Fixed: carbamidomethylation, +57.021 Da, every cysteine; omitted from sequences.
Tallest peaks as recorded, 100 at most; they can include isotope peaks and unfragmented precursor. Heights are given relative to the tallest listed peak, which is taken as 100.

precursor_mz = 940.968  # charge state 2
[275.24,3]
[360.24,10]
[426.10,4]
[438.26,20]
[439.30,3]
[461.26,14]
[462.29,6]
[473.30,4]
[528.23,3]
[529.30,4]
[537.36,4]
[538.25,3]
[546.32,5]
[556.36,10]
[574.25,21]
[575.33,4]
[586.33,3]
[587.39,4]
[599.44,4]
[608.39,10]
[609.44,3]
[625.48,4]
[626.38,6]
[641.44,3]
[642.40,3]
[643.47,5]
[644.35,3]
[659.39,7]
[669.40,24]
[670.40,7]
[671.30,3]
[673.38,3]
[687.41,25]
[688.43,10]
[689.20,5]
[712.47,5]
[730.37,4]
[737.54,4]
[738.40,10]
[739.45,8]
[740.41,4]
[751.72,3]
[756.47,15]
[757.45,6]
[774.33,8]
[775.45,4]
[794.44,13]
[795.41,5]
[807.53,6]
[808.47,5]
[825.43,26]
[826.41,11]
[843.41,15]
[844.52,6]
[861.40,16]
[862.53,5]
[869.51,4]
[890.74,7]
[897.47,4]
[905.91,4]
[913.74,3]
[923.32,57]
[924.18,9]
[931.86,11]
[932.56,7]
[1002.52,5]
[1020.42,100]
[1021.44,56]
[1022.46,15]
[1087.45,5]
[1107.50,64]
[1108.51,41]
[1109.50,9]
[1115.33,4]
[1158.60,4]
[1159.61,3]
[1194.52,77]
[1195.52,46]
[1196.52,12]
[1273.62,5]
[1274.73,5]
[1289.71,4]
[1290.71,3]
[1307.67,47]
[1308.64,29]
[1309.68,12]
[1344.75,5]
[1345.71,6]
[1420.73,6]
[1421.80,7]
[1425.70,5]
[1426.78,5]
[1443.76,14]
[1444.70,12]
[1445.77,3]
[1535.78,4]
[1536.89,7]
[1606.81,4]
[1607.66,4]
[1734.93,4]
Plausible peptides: {"TPFDILSSPEGEAVYQK": "99%"}
Modifications: none | Explained intensity: 75% | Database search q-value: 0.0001 | Precursor neutral mass: 1879.921 Da | Order not shown by the fragments: T1-F3, G11-E12
Ion assignments:
275.24,y2
438.26,y3
439.30,y3 iso1
461.26,b4
537.36,y4
546.32,a5
556.36,b5-H2O
574.25,b5
575.33,b5 iso1
608.39,y5
609.44,y5 iso1
659.39,a6
669.40,b6-H2O
670.40,b6-H2O iso1
687.41,b6
688.43,b6 iso1
756.47,b7-H2O
757.45,b7-H2O iso1
774.33,b7
775.45,b7 iso1
794.44,y7
795.41,y7 iso1
843.41,b8-H2O
844.52,b8-H2O iso1
861.40,b8
862.53,b8 iso1
923.32,y8
924.18,y8 iso1
931.86,prec-H2O^2
1002.52,y9-H2O
1020.42,y9
1021.44,y9 iso1
1087.45,b10
1107.50,y10
1108.51,y10 iso1
1194.52,y11
1195.52,y11 iso1
1273.62,b12
1289.71,y12-H2O
1307.67,y12
1308.64,y12 iso1
1344.75,b13
1420.73,y13
1425.70,b14-H2O
1443.76,b14
1444.70,b14 iso1
1535.78,y14
1606.81,b15
1607.66,b15 iso1
1734.93,b16

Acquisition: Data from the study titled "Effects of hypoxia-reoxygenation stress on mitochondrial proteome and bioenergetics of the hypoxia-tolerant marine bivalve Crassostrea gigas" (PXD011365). Taxonomy: Magallana gigas. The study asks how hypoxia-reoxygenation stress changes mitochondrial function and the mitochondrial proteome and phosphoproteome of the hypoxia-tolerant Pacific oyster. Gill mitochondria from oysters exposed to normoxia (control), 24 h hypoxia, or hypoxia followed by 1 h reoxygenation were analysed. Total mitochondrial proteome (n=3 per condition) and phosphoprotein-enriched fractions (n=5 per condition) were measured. Recorded for this sample: material: gill mitochondria; extract: phosphoprotein-enriched mitochondrial proteins. Digestion protease: trypsin. Fragment m/z values are accurate only to about 0.5.